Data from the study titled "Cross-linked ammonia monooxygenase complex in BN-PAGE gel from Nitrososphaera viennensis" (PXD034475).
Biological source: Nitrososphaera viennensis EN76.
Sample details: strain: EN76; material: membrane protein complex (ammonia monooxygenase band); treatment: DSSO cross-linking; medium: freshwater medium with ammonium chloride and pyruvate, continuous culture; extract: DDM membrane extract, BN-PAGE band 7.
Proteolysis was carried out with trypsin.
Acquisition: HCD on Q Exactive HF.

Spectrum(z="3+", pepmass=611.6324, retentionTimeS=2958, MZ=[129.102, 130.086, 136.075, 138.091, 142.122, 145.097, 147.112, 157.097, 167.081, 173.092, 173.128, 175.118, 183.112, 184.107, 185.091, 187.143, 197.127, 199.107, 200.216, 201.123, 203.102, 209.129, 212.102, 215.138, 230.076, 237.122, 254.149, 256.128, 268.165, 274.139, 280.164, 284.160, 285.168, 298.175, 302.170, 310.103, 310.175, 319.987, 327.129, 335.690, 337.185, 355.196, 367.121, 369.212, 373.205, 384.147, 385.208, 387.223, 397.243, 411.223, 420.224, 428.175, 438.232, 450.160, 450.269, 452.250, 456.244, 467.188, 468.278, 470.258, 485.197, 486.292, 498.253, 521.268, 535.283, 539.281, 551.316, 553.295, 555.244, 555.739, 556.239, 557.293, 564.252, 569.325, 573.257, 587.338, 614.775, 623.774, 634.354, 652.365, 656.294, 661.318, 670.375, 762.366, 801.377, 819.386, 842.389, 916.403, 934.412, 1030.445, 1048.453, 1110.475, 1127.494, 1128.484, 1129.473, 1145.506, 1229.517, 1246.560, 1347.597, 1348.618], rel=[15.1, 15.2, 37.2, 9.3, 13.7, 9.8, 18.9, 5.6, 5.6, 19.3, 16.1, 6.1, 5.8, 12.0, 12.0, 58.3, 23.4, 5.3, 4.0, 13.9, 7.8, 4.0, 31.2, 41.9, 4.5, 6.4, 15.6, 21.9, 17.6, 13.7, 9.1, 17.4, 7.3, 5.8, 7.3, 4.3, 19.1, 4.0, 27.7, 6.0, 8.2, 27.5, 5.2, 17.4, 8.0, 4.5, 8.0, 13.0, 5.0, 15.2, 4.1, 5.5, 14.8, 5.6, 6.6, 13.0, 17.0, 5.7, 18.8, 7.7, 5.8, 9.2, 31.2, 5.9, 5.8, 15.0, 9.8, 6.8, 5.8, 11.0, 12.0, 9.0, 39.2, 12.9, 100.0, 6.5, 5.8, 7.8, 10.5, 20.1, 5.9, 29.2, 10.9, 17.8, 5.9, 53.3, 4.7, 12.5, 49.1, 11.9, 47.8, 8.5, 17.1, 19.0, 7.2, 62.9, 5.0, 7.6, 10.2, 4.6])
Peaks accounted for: 147.112 [y1]; 310.175 [y2]; 411.223 [y3]; 498.253 [y4]; 661.318 [y5]; 762.366 [y6]; 819.386 [y7]; 934.412 [y8]; 1048.453 [y9]; 1145.506 [y10]; 573.257 [y10++]; 1246.560 [y11]; 1347.597 [y12]; 215.138 [b2]; 387.223 [b4]; 486.292 [b5]; 587.338 [b6]; 129.102 [y1-H2O]; 130.086 [y1-NH3]; 801.377 [y7-H2O]; 916.403 [y8-H2O]; 1030.445 [y9-H2O]; 1127.494 [y10-H2O]; 1128.484 [y10-NH3]; 564.252 [y10-H2O++]; 1229.517 [y11-NH3]; 614.775 [y11-H2O++]; 197.127 [b2-H2O]; 268.165 [b3-H2O]; 369.212 [b4-H2O]; 468.278 [b5-H2O]; 569.325 [b6-H2O]; 670.375 [b7-H2O]; 187.143 [a2]; 145.097 [internal TA-CO]; 173.092 [internal TA]; 173.128 [internal TV-CO]; 183.112 [internal TV-H2O]; 184.107 [internal PN-CO]; 185.091 [internal TT-H2O]; 199.107 [internal TP]; 201.123 [internal TV]; 203.102 [internal TT]; 212.102 [internal PN]; 230.076 [internal ND]; 256.128 [internal TAT-H2O]; 274.139 [internal TAT]; 284.160 [internal TVT-H2O]; 302.170 [internal TVT]; 327.129 [internal PND]; 373.205 [internal TATV]; 384.147 [internal PNDG]; 428.175 [internal TPND]; 485.197 [internal PNDGT]; 136.075 [immonium Y]
Leading candidate: ITATVTTPNDGTYSTYK (0.99)
Modifications: none
Precursor error: -4.7 ppm
Matched intensity: 74%
Bond coverage: 14 of 16
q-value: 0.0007